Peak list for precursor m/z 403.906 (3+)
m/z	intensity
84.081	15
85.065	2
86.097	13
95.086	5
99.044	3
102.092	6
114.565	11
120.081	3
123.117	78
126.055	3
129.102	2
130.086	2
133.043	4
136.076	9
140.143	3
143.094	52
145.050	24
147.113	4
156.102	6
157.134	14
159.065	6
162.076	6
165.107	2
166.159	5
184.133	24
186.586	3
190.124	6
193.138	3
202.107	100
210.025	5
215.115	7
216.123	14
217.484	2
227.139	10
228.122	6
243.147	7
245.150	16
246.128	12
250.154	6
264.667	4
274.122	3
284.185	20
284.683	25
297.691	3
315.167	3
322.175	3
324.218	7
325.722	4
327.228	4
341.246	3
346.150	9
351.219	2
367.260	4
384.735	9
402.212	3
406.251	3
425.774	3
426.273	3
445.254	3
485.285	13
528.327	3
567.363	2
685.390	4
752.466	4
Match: unidentified

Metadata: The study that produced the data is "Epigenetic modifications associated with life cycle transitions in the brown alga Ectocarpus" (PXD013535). Species sampled: Ectocarpus siliculosus. Recorded for this sample: strain: Ec32; material: histones from isolated nuclei; extract: acid-extracted histones, SDS-PAGE gel band, protease digest. Protein cleavage by trypsin. Instrument: Q Exactive HF-X (fragmentation by HCD).